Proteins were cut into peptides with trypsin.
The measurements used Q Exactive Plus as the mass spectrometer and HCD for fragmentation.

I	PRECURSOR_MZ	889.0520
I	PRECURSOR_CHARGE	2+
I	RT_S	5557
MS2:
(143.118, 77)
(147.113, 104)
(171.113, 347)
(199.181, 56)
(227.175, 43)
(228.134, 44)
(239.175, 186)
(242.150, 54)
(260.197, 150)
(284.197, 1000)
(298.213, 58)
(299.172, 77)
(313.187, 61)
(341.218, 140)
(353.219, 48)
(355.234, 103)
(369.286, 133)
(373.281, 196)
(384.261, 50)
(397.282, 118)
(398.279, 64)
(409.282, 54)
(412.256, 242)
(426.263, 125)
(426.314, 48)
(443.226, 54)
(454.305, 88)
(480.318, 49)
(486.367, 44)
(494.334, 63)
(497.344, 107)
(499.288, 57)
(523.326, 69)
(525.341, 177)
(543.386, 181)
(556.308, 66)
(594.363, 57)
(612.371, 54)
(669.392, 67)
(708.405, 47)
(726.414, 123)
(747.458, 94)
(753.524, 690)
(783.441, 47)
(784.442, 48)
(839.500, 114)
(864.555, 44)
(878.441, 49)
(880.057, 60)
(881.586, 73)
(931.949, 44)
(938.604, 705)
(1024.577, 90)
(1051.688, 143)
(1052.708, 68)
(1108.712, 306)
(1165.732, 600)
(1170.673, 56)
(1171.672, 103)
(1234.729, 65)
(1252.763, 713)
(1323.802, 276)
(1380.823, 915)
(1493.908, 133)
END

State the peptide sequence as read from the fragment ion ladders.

The precursor at m/z 889.0520 with charge 2+ has a neutral mass of 1776.089 Da.

y-ion ladder, read starting at the C-terminus, from H2O plus a proton (19.018):
y1 147.113: +128.095 = K
y2 260.197: +113.084 = L/I
y3 373.281: +113.084 = L/I
y4 486.367: +113.086 = L/I
y5 543.386: +57.019 = G
y7 753.524: +210.138 = a gap consistent with L/I + P
y8 881.586: +128.062 = Q
y9 938.604: +57.018 = G
y10 1051.688: +113.084 = L/I
y11 1108.712: +57.024 = G
y12 1165.732: +57.020 = G
y13 1252.763: +87.031 = S
y14 1323.802: +71.039 = A
y15 1380.823: +57.021 = G
y16 1493.908: +113.085 = L/I
From the last y ion to the intact peptide (MH+): 283.19 = a gap (residues unknown)

The b series goes from the N-terminus, and its starting value is a proton (1.007):
b2 171.113: +170.106 = a gap consistent with A + V, or G + L/I
b3 284.197: +113.084 = L/I
b4 397.282: +113.085 = L/I
b5 454.305: +57.023 = G
b6 525.341: +71.036 = A
b7 612.371: +87.030 = S
b8 669.392: +57.021 = G
b9 726.414: +57.022 = G
b10 839.500: +113.086 = L/I
b12 1024.577: +185.077 = a gap consistent with A + N, or G + Q

Combined: (170.106 Da)LLGASGGLGQ(210.138 Da)GLLLK. These steps give only the mass of each gap. Leu and Ile weigh the same, so both are written L.

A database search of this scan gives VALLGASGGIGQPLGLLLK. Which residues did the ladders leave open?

Gap 170.106 -> VA (170.106)
Gap 210.138 -> PL (210.137)
The whole peptide comes to 1776.087 Da, against 1776.089 measured.

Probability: 0.99
Peaks accounted for: a2 at 143.118, y1 at 147.113, b2 at 171.113, LL-CO internal at 199.181, LL internal at 227.175, GGI internal at 228.134, LGA internal at 242.150, y2 at 260.197, b3 at 284.197, ALL internal at 298.213, IGQ internal at 299.172, ALLG internal at 355.234, a4 at 369.286, y3 at 373.281, b4 at 397.282, b5 at 454.305, y4 at 486.367, PLGLL internal at 494.334, a6 at 497.344, b6 at 525.341, y5 at 543.386, b7-H2O at 594.363, b7 at 612.371, b8 at 669.392, b9-H2O at 708.405, b9 at 726.414, y16 2+ at 747.458, y7 at 753.524, b10 at 839.500, y8-NH3 at 864.555, y8 at 881.586, y9 at 938.604, b12 at 1024.577, y10 at 1051.688, y11 at 1108.712, y12 at 1165.732, y13 at 1252.763, y14 at 1323.802, y15 at 1380.823, y16 at 1493.908